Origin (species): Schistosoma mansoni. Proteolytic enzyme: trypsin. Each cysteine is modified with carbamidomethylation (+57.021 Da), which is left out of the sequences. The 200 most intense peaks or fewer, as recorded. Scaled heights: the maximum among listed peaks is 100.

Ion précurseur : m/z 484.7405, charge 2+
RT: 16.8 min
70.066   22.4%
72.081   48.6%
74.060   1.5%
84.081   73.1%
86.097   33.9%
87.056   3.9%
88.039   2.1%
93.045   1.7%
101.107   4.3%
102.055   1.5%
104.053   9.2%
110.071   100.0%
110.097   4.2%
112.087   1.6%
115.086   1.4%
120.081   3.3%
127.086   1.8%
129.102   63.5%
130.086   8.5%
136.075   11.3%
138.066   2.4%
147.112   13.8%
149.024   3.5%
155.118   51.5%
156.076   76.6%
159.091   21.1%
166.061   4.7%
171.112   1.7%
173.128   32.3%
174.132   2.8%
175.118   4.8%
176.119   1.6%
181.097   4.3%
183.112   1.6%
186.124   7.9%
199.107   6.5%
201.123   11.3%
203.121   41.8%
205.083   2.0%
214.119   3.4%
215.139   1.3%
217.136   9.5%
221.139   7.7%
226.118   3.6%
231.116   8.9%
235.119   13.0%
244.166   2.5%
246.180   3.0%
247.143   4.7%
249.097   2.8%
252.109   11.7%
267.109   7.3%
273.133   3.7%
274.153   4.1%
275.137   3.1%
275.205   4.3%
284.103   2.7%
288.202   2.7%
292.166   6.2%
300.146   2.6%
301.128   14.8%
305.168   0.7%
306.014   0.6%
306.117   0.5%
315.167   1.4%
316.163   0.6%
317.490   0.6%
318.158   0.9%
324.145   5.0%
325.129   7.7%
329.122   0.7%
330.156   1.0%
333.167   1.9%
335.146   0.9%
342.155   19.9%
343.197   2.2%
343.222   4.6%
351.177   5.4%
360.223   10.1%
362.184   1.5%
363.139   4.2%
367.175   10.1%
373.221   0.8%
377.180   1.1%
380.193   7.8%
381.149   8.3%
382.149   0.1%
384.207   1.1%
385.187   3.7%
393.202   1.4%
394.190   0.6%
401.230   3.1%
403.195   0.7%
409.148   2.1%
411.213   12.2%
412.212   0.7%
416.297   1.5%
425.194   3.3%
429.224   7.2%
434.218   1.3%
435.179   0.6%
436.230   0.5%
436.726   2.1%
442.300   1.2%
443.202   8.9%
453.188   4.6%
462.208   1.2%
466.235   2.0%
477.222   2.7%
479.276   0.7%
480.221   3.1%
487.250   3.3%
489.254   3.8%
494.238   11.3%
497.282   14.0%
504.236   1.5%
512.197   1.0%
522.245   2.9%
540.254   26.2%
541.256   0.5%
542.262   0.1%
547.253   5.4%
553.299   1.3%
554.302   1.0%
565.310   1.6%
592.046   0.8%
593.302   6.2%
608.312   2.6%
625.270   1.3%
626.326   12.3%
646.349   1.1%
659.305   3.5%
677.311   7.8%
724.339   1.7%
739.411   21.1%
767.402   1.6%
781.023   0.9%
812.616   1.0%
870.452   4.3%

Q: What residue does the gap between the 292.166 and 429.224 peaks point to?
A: The spacing comes out at 137.058. That corresponds to histidine (H), residue mass 137.059.

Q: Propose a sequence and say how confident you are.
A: KYHPTWH (prob. 0.98)

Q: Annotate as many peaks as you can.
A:
* 110.071 = immonium H
* 156.076 = y1
* 84.081 = immonium K-NH3
* 540.254 = y4
* 70.066 = immonium P
* 159.091 = immonium W
* 342.155 = y2
* 411.213 = b3-H2O
* 136.075 = immonium Y
* 367.175 = int PTW-H2O
* 443.202 = y3
* 677.311 = y5
* 429.224 = b3
* 292.166 = b2
* 324.145 = y2-H2O
* 101.107 = a1
* 274.153 = b2-H2O
* 385.187 = int PTW
* 659.305 = y5-H2O
* 425.194 = y3-H2O
* 401.230 = a3
* 275.137 = b2-NH3
* 522.245 = y4-H2O
* 138.066 = y1-H2O
* 74.060 = immonium T
* 330.156 = y5-H2O++
* 412.212 = b3-H2O iso1
* 541.256 = y4 iso1
* 542.262 = y4 iso2

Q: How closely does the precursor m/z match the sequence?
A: A theoretical m/z of 484.7405 puts the error at 0.0 ppm.